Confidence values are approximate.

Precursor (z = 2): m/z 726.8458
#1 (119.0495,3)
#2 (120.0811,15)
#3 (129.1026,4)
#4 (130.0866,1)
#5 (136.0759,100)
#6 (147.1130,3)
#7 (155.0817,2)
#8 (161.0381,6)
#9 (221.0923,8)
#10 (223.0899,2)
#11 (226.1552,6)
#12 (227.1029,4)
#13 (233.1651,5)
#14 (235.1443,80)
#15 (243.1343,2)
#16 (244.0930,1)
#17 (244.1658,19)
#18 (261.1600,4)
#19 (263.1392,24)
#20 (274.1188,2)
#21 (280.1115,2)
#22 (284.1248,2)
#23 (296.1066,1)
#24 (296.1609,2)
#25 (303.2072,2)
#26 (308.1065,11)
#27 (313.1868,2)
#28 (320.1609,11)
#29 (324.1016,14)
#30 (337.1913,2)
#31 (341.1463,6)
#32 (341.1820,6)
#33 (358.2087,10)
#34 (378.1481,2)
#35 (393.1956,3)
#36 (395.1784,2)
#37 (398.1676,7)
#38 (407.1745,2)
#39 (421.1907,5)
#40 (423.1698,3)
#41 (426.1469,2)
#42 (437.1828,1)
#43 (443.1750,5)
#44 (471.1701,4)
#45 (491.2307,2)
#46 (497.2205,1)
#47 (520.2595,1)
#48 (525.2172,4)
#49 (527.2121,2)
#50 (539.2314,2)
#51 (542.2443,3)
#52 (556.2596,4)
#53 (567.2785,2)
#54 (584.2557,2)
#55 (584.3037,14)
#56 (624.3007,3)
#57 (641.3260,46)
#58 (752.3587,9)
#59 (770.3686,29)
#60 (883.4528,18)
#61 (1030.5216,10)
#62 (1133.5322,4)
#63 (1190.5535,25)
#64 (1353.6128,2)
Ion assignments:
m/z 120.0811: imm F
m/z 129.1026: y1-H2O
m/z 130.0866: y1-NH3
m/z 136.0759: imm Y
m/z 147.1130: y1
m/z 155.0817: int(GP)
m/z 161.0381: int(GC)
m/z 221.0923: int(YG)
m/z 226.1552: y2-H2O
m/z 227.1029: int(PE)
m/z 233.1651: int(FL-CO)
m/z 235.1443: a2
m/z 243.1343: int(LE)
m/z 244.0930: int(EN)
m/z 244.1658: y2
m/z 261.1600: int(FL)
m/z 263.1392: b2
m/z 284.1248: int(EGP)
m/z 308.1065: int(GCF)
m/z 320.1609: b3
m/z 324.1016: int(YGC)
m/z 341.1463: int(PEN)
m/z 341.1820: y3-NH3
m/z 358.2087: y3
m/z 395.1784: a4
m/z 398.1676: int(GPEN)
m/z 421.1907: int(GCFL)
m/z 423.1698: b4
m/z 471.1701: int(YGCF)
m/z 584.3037: y5
m/z 624.3007: y6-NH3
m/z 641.3260: y6
m/z 752.3587: y7-H2O
m/z 770.3686: y7
m/z 883.4528: y8
m/z 1030.5216: y9
m/z 1133.5322: y10
m/z 1190.5535: y11
m/z 1353.6128: y12
Peptide candidates: {"VYGCFLEGPENPK": "99%"}
Modifications: none
Monoisotopic mass: 1451.6755 Da
Mass error: +1.1 ppm
Bond coverage: 11 of 12
Protein: Chitin-binding protein CbpD (cbpD, Q9I589)
Neutral mass: 1451.677 Da

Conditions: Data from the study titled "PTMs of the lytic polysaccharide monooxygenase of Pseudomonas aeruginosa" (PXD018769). The analysed material came from Pseudomonas aeruginosa. Conditions of this sample: material: purified CbpD protein. Enzymatic digestion was performed using trypsin. Recorded on Q Exactive.